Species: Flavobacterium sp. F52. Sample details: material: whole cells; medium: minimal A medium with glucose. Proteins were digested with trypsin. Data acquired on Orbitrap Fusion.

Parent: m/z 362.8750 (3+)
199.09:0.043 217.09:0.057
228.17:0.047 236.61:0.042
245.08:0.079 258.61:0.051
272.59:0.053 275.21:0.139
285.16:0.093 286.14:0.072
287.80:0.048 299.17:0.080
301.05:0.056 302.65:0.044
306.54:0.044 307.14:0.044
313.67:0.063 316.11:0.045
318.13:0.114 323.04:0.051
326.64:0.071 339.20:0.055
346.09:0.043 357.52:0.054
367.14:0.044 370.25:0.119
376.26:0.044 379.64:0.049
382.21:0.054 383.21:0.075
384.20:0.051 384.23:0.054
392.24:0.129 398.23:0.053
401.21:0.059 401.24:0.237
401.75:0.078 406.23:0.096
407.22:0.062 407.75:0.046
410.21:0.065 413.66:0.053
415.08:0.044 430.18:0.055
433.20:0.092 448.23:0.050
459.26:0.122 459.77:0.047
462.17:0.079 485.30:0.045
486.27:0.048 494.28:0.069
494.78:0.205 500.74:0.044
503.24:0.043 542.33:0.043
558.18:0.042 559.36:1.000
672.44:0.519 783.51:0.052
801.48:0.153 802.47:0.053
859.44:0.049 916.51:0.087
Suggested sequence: VADEIGQVKK
Confidence: 0.99
Could also be: n/a
Mods: none
Error: -4.5 ppm
Intensity explained: 49%
Cleavages seen: 6 of 9
Fragment matches: 559.36 = y(5), 672.44 = y(6), 401.24 = y(7)^2, 801.48 = y(7), 275.21 = y(2), 392.24 = y(7)-H2O^2, 285.16 = internal GQV, 916.51 = y(8), 299.17 = internal IGQ, 245.08 = internal DE, 286.14 = b(3), 494.28 = y(9)^2, 228.17 = internal VK, 316.11 = internal ADE, 485.30 = y(4)-NH3, 542.33 = y(5)-NH3